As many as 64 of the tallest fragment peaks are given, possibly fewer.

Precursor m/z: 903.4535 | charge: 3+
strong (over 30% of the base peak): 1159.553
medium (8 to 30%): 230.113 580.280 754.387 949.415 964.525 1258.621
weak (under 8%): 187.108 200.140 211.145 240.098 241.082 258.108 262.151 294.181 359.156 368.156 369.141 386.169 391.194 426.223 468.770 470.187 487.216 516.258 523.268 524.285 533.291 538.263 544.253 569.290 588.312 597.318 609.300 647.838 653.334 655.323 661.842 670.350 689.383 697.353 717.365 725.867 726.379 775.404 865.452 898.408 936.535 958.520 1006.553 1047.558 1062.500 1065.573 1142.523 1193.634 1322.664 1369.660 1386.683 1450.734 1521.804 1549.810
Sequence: VSYGHPLPITQEQVPLN[Ammonia-loss]GWAFESR (medium, 70%)
Explained peaks: [(187.11, "b_2"), (211.15, "internal PL"), (230.11, "internal TQ"), (240.10, "internal QE-H2O"), (258.11, "internal QE"), (262.15, "y_2"), (359.16, "internal TQE"), (368.16, "internal QEQ-H2O"), (386.17, "internal QEQ"), (391.19, "y_3"), (426.22, "b_8++"), (487.22, "internal TQEQ"), (516.26, "a_5"), (524.29, "b_10-H2O++"), (533.29, "b_10++"), (538.26, "y_4"), (544.25, "b_5"), (569.29, "internal PITQE"), (580.28, "y_10++"), (588.31, "b_11-H2O++"), (597.32, "b_11++"), (609.30, "y_5"), (653.33, "b_12-NH3++"), (661.84, "b_12++"), (697.35, "internal PITQEQ"), (725.87, "b_13++"), (754.39, "b_7"), (775.40, "b_14++"), (936.54, "a_9"), (949.42, "y_8"), (964.53, "b_9"), (1047.56, "b_10-H2O"), (1062.50, "y_9"), (1065.57, "b_10"), (1142.52, "y_10-NH3"), (1159.55, "y_10"), (1193.63, "b_11"), (1258.62, "y_11"), (1322.66, "b_12"), (1369.66, "y_12-NH3"), (1386.68, "y_12"), (1450.73, "b_13"), (1521.80, "a_14"), (1549.81, "b_14")]

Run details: The sample analysed here came from Caenorhabditis elegans. Sample details: material: whole animals, neuronal proteins labelled by TurboID; genotype: pkc-1(nj3) loss of function; pan-neuronal TurboID; time: young adult; extract: streptavidin-enriched proteins, total peptides. Proteins were cut into peptides with trypsin. The fragmentation method was HCD, and the measurements were made on Q Exactive HF.